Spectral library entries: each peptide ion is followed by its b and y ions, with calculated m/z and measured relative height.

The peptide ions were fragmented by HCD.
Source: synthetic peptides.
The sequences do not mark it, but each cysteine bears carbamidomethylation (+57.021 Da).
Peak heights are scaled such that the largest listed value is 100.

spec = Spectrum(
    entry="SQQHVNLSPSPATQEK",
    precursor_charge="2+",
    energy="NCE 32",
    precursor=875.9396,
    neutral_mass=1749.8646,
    peaks=[(147.113, 14, "y1+"), (216.098, 28, "b2+"), (276.155, 22, "y2+"), (344.156, 31, "b3+"), (404.214, 14, "y3+"), (481.215, 92, "b4+"), (505.262, 28, "y4+"), (580.284, 83, "b5+"), (673.352, 83, "y6+"), (694.327, 36, "b6+"), (704.365, 31, "y13++"), (760.384, 25, "y7+"), (768.394, 8, "y14++"), (802.887, 8, "b15++"), (807.411, 56, "b7+"), (857.436, 100, "y8+"), (894.443, 44, "b8+"), (944.468, 78, "y9+"), (1057.552, 28, "y10+"), (1078.528, 25, "b10+"), (1171.595, 89, "y11+"), (1270.664, 36, "y12+"), (1407.723, 17, "y13+")]
)

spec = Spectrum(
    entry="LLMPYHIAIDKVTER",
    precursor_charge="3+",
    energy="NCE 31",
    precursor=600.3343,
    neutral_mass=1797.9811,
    peaks=[(175.119, 8, "y1+"), (227.175, 81, "b2+"), (304.162, 1, "y2+"), (316.690, 3, "y5++"), (358.216, 2, "b3+"), (374.203, 2, "y6++"), (405.209, 8, "y3+"), (430.745, 1, "y7++"), (466.264, 3, "y8++"), (504.278, 9, "y4+"), (522.806, 4, "y9++"), (591.336, 40, "y10++"), (632.373, 12, "y5+"), (672.867, 16, "y11++"), (721.394, 100, "y12++"), (747.400, 10, "y6+"), (755.391, 1, "b6+"), (786.914, 59, "y13++"), (843.456, 9, "y14++"), (860.484, 8, "y7+"), (931.521, 29, "y8+"), (1044.605, 14, "y9+"), (1181.664, 4, "y10+"), (1344.727, 2, "y11+")]
)

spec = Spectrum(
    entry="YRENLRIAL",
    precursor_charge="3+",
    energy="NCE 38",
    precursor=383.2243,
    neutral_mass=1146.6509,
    peaks=[(132.102, 30, "y1+"), (203.139, 6, "y2+"), (282.132, 2, "b4++"), (320.172, 10, "b2+"), (416.725, 100, "b6++"), (449.214, 5, "b3+"), (472.324, 12, "y4+"), (473.267, 13, "b7++"), (492.801, 1, "y8++"), (508.785, 1, "b8++"), (563.257, 24, "b4+"), (585.408, 4, "y5+"), (676.341, 18, "b5+")]
)

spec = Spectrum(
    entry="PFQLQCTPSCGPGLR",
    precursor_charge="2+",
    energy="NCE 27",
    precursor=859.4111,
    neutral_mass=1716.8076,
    peaks=[(175.119, 27, "y1+"), (245.128, 18, "b2+"), (373.187, 91, "b3+"), (442.277, 8, "y4+"), (486.271, 25, "b4+"), (499.299, 14, "y5+"), (614.330, 19, "b5+"), (659.329, 7, "y6+"), (737.350, 8, "y13++"), (774.360, 11, "b6+"), (843.414, 100, "y8+"), (875.408, 12, "b7+"), (944.462, 35, "y9+"), (1104.492, 68, "y10+"), (1232.551, 57, "y11+"), (1345.635, 38, "y12+"), (1430.619, 8, "b13+"), (1473.694, 17, "y13+"), (1543.703, 7, "b14+")]
)

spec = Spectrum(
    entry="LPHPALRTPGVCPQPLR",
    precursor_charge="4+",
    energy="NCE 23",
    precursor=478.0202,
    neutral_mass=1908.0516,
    peaks=[(175.119, 5, "y1+"), (193.132, 5, "y3++"), (211.144, 2, "b2+"), (288.203, 2, "y2+"), (305.687, 34, "y5++"), (348.203, 9, "b3+"), (380.561, 1, "b11+++"), (385.256, 100, "y3+"), (385.703, 5, "y6++"), (433.905, 7, "b12+++"), (465.263, 23, "y12+++"), (513.314, 5, "y4+"), (520.804, 16, "b10++"), (521.293, 9, "y14+++"), (566.979, 2, "y15+++"), (570.338, 95, "b11++"), (599.330, 9, "y16+++"), (610.367, 60, "y5+"), (650.353, 89, "b12++"), (698.880, 1, "b13++"), (762.909, 2, "b14++"), (781.435, 7, "y14++")]
)

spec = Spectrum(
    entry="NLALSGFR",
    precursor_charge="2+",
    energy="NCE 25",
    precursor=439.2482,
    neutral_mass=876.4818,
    peaks=[(175.119, 2, "y1+"), (228.134, 39, "b2+"), (299.171, 21, "b3+"), (379.209, 7, "y3+"), (382.227, 1, "y7++"), (412.255, 2, "b4+"), (466.241, 26, "y4+"), (579.325, 43, "y5+"), (650.362, 100, "y6+"), (763.446, 1, "y7+")]
)

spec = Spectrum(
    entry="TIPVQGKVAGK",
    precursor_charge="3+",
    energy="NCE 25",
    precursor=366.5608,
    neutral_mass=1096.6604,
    peaks=[(147.113, 1, "y1+"), (204.134, 2, "y2+"), (215.139, 12, "b2+"), (275.171, 3, "y3+"), (344.211, 3, "y7++"), (374.240, 2, "y4+"), (393.745, 6, "y8++"), (442.272, 100, "y9++"), (559.356, 11, "y6+"), (687.415, 25, "y7+"), (786.483, 8, "y8+")]
)

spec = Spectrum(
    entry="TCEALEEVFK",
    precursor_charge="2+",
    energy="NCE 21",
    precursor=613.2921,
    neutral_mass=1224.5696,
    peaks=[(147.113, 6, "y1+"), (262.086, 75, "b2+"), (294.181, 12, "y2+"), (391.128, 25, "b3+"), (393.250, 5, "y3+"), (462.165, 18, "b4+"), (522.292, 9, "y4+"), (562.768, 28, "y9++"), (575.249, 10, "b5+"), (651.335, 23, "y5+"), (704.292, 4, "b6+"), (764.419, 24, "y6+"), (833.335, 3, "b7+"), (835.456, 42, "y7+"), (932.403, 5, "b8+"), (964.499, 100, "y8+"), (1079.471, 3, "b9+"), (1124.529, 2, "y9+")]
)

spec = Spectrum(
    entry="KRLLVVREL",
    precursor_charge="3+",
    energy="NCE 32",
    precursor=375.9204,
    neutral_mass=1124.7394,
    peaks=[(132.102, 2, "y1+"), (199.647, 3, "b3++"), (209.126, 2, "y3++"), (261.145, 1, "y2+"), (285.203, 4, "b2+"), (398.287, 4, "b3+"), (417.246, 27, "y3+"), (433.308, 1, "b7++"), (499.329, 11, "y8++"), (511.371, 10, "b4+"), (516.314, 100, "y4+"), (610.440, 3, "b5+"), (615.382, 50, "y5+"), (728.466, 5, "y6+"), (841.551, 1, "y7+")]
)

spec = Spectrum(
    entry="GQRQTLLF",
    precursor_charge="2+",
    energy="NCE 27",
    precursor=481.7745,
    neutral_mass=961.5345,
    peaks=[(166.086, 59, "y1+"), (186.087, 2, "b2+"), (279.170, 35, "y2+"), (286.151, 2, "b5++"), (342.188, 4, "b3+"), (342.693, 15, "b6++"), (399.235, 6, "b7++"), (470.247, 6, "b4+"), (571.295, 15, "b5+"), (684.379, 100, "b6+"), (777.462, 3, "y6+"), (797.463, 74, "b7+")]
)

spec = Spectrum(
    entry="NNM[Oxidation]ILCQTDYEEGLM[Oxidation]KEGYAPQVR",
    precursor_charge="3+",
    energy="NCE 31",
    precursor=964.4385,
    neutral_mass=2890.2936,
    peaks=[(175.119, 18, "y1+"), (229.093, 49, "b2+"), (376.129, 100, "b3+"), (402.246, 3, "y3+"), (489.213, 29, "b4+"), (499.299, 55, "y4+"), (570.336, 26, "y5+"), (597.800, 6, "y10++"), (602.297, 10, "b5+"), (682.853, 9, "y12++"), (733.399, 9, "y6+"), (747.375, 6, "y13++"), (790.421, 52, "y7+"), (811.896, 4, "y14++"), (893.427, 17, "y15++"), (919.463, 36, "y8+"), (950.941, 9, "y16++"), (1001.465, 15, "y17++"), (1047.558, 22, "y9+"), (1065.494, 10, "y18++"), (1145.509, 29, "y19++"), (1194.594, 13, "y10+"), (1202.051, 28, "y20++"), (1258.593, 9, "y21++"), (1307.678, 4, "y11+"), (1364.699, 12, "y12+"), (1493.742, 5, "y13+"), (1622.784, 6, "y14+")]
)

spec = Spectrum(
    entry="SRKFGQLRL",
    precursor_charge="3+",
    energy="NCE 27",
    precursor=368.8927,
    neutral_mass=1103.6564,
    peaks=[(132.102, 5, "y1+"), (186.621, 2, "b3++"), (244.140, 20, "b2+"), (260.156, 28, "b4++"), (288.203, 44, "y2+"), (288.666, 12, "b5++"), (352.696, 4, "b6++"), (372.235, 63, "b3+"), (401.287, 100, "y3+"), (409.238, 2, "b7++"), (431.269, 6, "y7++"), (487.288, 3, "b8++"), (519.304, 7, "b4+"), (529.346, 45, "y4+"), (576.325, 11, "b5+"), (586.367, 89, "y5+"), (704.384, 4, "b6+"), (733.436, 14, "y6+")]
)

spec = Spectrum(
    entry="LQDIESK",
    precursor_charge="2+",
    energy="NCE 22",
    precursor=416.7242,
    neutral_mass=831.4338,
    peaks=[(147.113, 3, "y1+"), (234.145, 16, "y2+"), (242.150, 32, "b2+"), (357.177, 6, "b3+"), (360.182, 8, "y6++"), (363.187, 4, "y3+"), (470.261, 1, "b4+"), (476.271, 8, "y4+"), (591.298, 100, "y5+"), (599.304, 2, "b5+"), (719.357, 37, "y6+")]
)